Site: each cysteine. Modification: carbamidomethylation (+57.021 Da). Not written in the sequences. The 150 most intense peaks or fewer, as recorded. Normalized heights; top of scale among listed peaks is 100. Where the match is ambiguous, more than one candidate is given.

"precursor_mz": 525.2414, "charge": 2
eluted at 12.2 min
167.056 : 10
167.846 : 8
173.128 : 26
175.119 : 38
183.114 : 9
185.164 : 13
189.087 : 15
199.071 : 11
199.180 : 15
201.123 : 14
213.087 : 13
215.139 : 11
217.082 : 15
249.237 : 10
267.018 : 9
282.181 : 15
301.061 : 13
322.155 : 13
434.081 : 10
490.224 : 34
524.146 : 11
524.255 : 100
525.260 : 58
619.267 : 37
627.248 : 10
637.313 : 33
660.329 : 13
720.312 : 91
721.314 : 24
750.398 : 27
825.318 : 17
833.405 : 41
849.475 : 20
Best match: DTLTEDEAR (very high)
Mods: none | Elemental formula: C41H68N12O20 | Intensity explained: 41% | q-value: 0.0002 | Residues the ladder does not order: D1-T2, D6-A8
Peak annotations: y6 = 720.312; y7 = 833.405; y1 = 175.119; y5 = 619.267; y4 = 490.224; y6 iso1 = 721.314; b2 = 217.082; a2 = 189.087; b2-H2O = 199.071; int. TL = 215.139

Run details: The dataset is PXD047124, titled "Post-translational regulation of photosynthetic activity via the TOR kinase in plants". Material from Nicotiana benthamiana was analysed. The sample was digested using trypsin. Setup: Q Exactive, HCD.